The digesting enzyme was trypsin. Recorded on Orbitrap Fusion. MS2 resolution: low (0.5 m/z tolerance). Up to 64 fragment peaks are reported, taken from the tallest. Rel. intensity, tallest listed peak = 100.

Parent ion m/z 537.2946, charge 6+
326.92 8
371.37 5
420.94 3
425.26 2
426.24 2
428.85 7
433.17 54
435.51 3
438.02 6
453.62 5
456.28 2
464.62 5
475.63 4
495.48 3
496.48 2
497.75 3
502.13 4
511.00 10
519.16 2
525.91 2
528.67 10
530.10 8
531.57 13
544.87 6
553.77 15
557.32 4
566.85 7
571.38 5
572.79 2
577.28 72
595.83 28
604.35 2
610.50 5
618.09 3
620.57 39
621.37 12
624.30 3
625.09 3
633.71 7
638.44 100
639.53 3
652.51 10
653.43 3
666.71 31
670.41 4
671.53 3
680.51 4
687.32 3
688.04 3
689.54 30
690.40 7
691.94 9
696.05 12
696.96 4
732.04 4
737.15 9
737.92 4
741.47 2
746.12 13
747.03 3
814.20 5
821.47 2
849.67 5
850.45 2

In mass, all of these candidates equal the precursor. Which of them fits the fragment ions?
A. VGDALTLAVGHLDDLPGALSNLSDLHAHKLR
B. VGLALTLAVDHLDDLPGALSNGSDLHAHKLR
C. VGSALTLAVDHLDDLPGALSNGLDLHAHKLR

The answer is VGDALTLAVGHLDDLPGALSNLSDLHAHKLR, option A. Count the b and y ions that match: 21 for A, 7 for B and 10 for C.

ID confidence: 0.99
What each peak is:
ion	m/z
b5	456.28
b6	557.32
y16^3	577.28
y10^2	595.83
y5	624.30
y11^2 or b7-H2O	652.51
b7	670.41
b14^2	689.54
y12^2	696.05
b15-H2O^2	737.15
b8	741.47
b15^2	746.12